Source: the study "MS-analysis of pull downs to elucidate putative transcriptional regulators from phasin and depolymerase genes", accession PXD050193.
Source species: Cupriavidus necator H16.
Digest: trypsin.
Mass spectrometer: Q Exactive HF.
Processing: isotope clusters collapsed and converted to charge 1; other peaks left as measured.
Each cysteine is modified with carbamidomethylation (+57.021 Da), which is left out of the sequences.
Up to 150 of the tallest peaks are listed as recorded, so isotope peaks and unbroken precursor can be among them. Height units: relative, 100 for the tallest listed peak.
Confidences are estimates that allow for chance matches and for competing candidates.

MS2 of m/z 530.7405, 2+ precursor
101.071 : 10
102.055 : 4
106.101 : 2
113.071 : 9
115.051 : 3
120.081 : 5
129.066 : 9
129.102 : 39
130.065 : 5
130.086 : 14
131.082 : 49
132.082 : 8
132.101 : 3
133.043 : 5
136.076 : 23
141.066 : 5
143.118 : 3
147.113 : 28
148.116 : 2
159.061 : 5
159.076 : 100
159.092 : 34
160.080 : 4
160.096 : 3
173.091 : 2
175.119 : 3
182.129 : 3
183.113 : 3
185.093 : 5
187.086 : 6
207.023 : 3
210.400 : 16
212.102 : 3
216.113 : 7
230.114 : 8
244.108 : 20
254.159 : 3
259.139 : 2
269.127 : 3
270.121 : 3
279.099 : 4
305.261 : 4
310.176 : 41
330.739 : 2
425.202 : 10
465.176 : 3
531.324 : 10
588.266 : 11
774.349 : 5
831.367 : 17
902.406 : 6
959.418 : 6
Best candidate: TGAGWYDYK
How sure: 99%
Other candidates: none in contention
Modifications: none; Error: +0.3 ppm; Source protein: 3-hydroxyacyl-CoA dehydrogenase (H16_A1526, Q0KBG3); Location: 560-568; Order not fixed by the main ion series: none
Ion assignments: 147.113 -> y1, 310.176 -> y2, 425.202 -> y3, 588.266 -> y4, 774.349 -> y5, 831.367 -> y6, 902.406 -> y7, 959.418 -> y8, 159.076 -> b2, 230.114 -> b3, 129.102 -> y1-H2O, 130.086 -> y1-NH3, 141.066 -> b2-H2O, 212.102 -> b3-H2O, 269.127 -> b4-H2O, 131.082 -> a2, 101.071 -> int(GA-CO), 129.066 -> int(GA), 216.113 -> int(GW-CO), 244.108 -> int(GW), 279.099 -> int(YD), 465.176 -> int(WYD), 136.076 -> Y immonium, 159.092 -> W immonium, 148.116 -> y1 isotope, 160.080 -> b2 isotope, 160.096 -> W immonium isotope